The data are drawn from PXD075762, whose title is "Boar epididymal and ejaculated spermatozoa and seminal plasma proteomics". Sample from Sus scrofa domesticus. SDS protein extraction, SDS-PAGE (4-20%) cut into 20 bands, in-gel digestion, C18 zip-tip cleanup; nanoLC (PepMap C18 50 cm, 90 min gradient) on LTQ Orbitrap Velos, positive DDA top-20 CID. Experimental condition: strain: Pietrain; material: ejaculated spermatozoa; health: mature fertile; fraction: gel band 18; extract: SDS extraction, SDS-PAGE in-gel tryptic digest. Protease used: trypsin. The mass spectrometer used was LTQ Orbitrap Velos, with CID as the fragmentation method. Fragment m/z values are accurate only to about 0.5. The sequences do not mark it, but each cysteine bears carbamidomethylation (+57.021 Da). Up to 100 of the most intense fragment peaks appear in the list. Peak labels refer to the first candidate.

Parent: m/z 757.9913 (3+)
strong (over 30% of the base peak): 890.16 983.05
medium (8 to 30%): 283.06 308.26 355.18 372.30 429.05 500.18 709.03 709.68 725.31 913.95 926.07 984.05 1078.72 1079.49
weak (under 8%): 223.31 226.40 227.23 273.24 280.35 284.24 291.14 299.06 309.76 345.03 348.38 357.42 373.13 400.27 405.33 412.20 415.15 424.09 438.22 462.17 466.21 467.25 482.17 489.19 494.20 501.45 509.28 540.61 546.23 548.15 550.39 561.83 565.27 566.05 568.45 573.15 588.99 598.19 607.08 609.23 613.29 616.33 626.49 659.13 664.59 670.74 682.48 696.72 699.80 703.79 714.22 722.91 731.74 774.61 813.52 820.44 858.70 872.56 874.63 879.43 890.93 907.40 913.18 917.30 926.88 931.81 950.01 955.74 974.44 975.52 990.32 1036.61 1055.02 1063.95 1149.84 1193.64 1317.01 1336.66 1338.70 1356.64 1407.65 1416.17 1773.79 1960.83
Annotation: y3 (372.30); y7 (874.63); y9 (1078.72); y10 (1193.64); y14^2 (890.16); y16^2 (983.05); y17^3 (709.03); b2 (308.26); b4 (494.20); b8 (1079.49); b11^2 (699.80); y7-H2O^2 (429.05); y3 13C (373.13)
Match: FCN[Deamidated]ACDFYDGFTCLKPQK (confidence 85%); else something else (confidence 15%)
Mods: deamidation on N3
Formula: C100H142N24O31S3
Theoretical neutral mass: 2270.9435 Da
Mass error: +3.8 ppm
Explained intensity: 36%
Bond coverage: 7 of 17
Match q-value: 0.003